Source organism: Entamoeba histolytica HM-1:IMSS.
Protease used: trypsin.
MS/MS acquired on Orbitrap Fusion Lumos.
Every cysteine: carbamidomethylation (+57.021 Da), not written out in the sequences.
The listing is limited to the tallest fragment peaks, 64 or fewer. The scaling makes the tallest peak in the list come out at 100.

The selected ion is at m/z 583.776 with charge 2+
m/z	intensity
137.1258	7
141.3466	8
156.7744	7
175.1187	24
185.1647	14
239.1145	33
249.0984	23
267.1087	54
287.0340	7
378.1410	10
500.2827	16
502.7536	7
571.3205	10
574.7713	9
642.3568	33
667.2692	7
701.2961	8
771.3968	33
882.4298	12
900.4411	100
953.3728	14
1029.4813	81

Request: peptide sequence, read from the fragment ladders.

The neutral mass is 1165.537 Da for the 2+ precursor at m/z 583.776.

Here is the y series, read from the C-terminus and starting from water plus a proton (19.018):
y1 175.1187: +156.1009 = R
y 500.2827: +325.1640 = a gap, not read here
y 571.3205: +71.0378 = A
y 642.3568: +71.0363 = A
y 771.3968: +129.0400 = E
y 900.4411: +129.0443 = E
y 1029.4813: +129.0402 = E
Last y ion to MH+: 137.06 = H

For the b series, read from the N-terminus and start from a proton (1.007):
b2 267.1087: +266.1014 = a gap (could be E + H, in either order)
b 667.2692: +400.1605 = a gap, not read here

Sequence with mass gaps: HEEEAA[gap 325.1640]R.

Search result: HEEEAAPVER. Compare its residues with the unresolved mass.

Gap 325.1640 -> PVE (325.164)
Calculated mass 1165.536 Da; observed 1165.537 Da.

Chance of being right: 99%
Peaks accounted for: 175.1187: y1; 239.1145: a2; 249.0984: b2-H2O; 267.1087: b2; 378.1410: b3-H2O; 500.2827: y4; 571.3205: y5; 574.7713: precursor-H2O²⁺; 642.3568: y6; 667.2692: b6; 771.3968: y7; 882.4298: y8-H2O; 900.4411: y8; 1029.4813: y9